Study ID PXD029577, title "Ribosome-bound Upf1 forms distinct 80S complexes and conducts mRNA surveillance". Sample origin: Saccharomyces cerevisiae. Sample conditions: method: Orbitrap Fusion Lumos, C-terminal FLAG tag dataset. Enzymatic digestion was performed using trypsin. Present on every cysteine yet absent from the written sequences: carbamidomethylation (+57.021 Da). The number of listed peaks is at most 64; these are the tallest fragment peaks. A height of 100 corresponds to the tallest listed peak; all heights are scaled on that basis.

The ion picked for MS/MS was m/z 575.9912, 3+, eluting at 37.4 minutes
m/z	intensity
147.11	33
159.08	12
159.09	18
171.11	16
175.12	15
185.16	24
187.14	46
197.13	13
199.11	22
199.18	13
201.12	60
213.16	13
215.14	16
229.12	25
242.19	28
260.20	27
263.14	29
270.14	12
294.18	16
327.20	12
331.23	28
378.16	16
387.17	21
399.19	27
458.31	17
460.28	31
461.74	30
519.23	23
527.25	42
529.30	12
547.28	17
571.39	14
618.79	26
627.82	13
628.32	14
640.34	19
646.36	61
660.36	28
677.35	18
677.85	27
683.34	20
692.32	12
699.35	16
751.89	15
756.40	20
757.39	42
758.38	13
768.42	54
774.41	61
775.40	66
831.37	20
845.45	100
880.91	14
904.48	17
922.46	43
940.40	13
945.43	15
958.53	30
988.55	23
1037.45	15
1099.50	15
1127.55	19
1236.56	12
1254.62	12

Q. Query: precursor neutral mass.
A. 1724.952 Da, found by subtracting 1.00728 from the m/z and multiplying the difference by 3.

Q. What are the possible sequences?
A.
#1 IKPTAEQLAQWEALK - 99%

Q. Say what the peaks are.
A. 147.11 = y1; 159.09 = imm W; 242.19 = b2; 260.20 = y2; 270.14 = int(PTA); 327.20 = int(KPT); 331.23 = y3; 387.17 = int(WEA); 399.19 = int(PTAE); 460.28 = y4; 527.25 = int(PTAEQ); 646.36 = y5; 756.40 = y6-H2O; 757.39 = y6-NH3; 768.42 = b7; 774.41 = y6; 845.45 = y7; 958.53 = y8